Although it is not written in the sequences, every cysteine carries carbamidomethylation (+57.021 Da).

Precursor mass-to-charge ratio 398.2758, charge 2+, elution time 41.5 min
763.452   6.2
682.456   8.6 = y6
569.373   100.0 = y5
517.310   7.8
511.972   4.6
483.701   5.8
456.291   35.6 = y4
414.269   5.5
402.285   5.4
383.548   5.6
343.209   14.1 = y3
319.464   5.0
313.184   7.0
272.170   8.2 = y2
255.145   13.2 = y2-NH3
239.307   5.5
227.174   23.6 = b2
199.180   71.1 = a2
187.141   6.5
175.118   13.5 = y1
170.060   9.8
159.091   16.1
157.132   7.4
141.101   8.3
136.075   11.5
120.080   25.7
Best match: LILLAPR [99%]
Modified residues: none; Explained intensity: 67%; Cleavages seen: 6 of 6; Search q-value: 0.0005; Measured neutral mass: 794.537 Da; Order not shown by the fragments: none

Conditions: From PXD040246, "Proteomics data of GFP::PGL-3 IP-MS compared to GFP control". The specimen is from Caenorhabditis elegans. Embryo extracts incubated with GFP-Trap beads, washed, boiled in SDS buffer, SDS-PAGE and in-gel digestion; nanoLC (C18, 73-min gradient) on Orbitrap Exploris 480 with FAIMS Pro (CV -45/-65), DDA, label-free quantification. Conditions of this sample: material: embryos; treatment: heat stress (26 °C); extract: GFP-Trap immunoprecipitation. For digestion, trypsin was used. The fragmentation method was HCD, and the measurements were made on Orbitrap Exploris 480.